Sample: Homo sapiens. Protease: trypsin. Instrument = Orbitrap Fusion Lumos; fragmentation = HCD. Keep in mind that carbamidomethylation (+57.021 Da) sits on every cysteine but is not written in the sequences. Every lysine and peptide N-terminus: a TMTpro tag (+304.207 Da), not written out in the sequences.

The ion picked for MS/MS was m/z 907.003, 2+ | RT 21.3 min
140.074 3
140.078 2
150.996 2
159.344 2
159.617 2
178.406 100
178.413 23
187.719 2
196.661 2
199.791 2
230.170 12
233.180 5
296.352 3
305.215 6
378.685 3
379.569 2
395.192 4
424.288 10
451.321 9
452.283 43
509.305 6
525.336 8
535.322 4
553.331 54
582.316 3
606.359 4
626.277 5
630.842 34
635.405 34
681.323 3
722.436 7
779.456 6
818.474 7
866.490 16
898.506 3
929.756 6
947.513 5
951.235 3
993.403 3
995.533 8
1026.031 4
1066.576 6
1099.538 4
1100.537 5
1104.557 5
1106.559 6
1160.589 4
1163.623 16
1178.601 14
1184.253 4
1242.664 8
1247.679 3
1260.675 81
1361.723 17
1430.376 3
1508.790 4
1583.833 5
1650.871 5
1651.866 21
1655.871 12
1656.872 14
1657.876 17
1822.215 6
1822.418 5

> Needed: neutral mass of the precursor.
The neutral mass is 1811.991 Da, from (m/z − 1.00728) × 2.

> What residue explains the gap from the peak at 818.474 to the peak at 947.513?
gap=129.039; residue=glutamate (E); residue mass=129.043

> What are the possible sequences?
FTPPAESGSPSK
How sure: firm

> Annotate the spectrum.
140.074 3 n/a
140.078 2 n/a
150.996 2 n/a
159.344 2 n/a
159.617 2 n/a
178.406 100 n/a
178.413 23 n/a
187.719 2 n/a
196.661 2 n/a
199.791 2 n/a
230.170 12 n/a
233.180 5 n/a
296.352 3 n/a
305.215 6 tag ion
378.685 3 n/a
379.569 2 n/a
395.192 4 int(PPAE)
424.288 10 a1
451.321 9 y1
452.283 43 b1
509.305 6 n/a
525.336 8 a2
535.322 4 b2-H2O
553.331 54 b2
582.316 3 y9(2+)
606.359 4 n/a
626.277 5 n/a
630.842 34 y10(2+)
635.405 34 y3
681.323 3 n/a
722.436 7 y4
779.456 6 y5
818.474 7 b5
866.490 16 y6
898.506 3 n/a
929.756 6 n/a
947.513 5 b6
951.235 3 n/a
993.403 3 n/a
995.533 8 y7
1026.031 4 n/a
1066.576 6 y8
1099.538 4 n/a
1100.537 5 n/a
1104.557 5 n/a
1106.559 6 n/a
1160.589 4 b9-H2O
1163.623 16 y9
1178.601 14 b9
1184.253 4 n/a
1242.664 8 y10-H2O
1247.679 3 n/a
1260.675 81 y10
1361.723 17 y11
1430.376 3 n/a
1508.790 4 n/a
1583.833 5 n/a
1650.871 5 n/a
1651.866 21 n/a
1655.871 12 n/a
1656.872 14 n/a
1657.876 17 n/a
1822.215 6 n/a
1822.418 5 n/a

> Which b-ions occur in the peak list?
b1, b2, b5, b6 and b9.

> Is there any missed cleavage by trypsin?
Zero missed sites.

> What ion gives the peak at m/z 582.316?
The signal at m/z 582.316 corresponds to y9(2+), namely the last 9 residues (PAESGSPSK), charge 2+.

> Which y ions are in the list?
y1, y3, y4, y5, y6, y7, y8, y9, y10 and y11.